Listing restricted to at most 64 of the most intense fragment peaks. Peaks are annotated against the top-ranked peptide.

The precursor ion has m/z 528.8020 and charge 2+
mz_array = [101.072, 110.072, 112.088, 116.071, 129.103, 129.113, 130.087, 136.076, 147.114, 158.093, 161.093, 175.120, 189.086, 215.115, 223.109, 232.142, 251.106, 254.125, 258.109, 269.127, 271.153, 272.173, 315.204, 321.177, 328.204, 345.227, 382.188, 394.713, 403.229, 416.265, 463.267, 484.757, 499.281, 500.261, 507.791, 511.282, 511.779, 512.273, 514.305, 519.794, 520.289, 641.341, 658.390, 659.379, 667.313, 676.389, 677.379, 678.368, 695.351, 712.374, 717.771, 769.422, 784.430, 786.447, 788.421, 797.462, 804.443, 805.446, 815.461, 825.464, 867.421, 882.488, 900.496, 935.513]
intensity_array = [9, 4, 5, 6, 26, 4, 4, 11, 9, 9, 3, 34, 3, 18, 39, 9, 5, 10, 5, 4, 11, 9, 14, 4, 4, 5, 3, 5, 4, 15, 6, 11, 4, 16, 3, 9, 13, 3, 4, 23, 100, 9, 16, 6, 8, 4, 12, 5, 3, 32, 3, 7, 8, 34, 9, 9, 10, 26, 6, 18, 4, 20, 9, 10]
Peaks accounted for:
| m/z | ion |
|---|---|
| 175.120 | y1 |
| 232.142 | y2 |
| 345.227 | y3 |
| 416.265 | y4 |
| 658.390 | y6 |
| 786.447 | y7 |
| 271.153 | b2 |
| 641.341 | b5 |
| 321.177 | b5++ |
| 712.374 | b6 |
| 825.464 | b7 |
| 882.488 | b8 |
| 158.093 | y1-NH3 |
| 215.115 | y2-NH3 |
| 328.204 | y3-NH3 |
| 769.422 | y7-NH3 |
| 463.267 | y8-NH3++ |
| 254.125 | b2-NH3 |
| 382.188 | b3-NH3 |
| 695.351 | b6-NH3 |
| 519.794 | precursor-H2O++ |
| 520.289 | precursor-NH3++ |
| 258.109 | int. QE |
| 101.072 | Imm-Q |
| 112.088 | Imm-R-NH3 |
| 129.113 | Imm-R |
Peptide call: NRQEIAIGR
Conf.: very strong, 99%
Chemical formula: C43H77N17O14
Mass error: +5.5 ppm
Backbone bonds with an ion: 6 of 8
Order not fixed by the main ion series: N1-R2, E4-I5

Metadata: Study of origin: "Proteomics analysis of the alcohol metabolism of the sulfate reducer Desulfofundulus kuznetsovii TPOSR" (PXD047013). The material is from Desulfofundulus sp. TPOSR. Recorded for this sample: strain: TPOSR (DSM 110707); genome: GCF_011393055.1; material: cells; treatment: methanol (20 mM) as electron donor; time: mid-exponential phase. Digestion enzyme: trypsin. The instrument was Orbitrap Exploris 480, and the fragmentation method was HCD.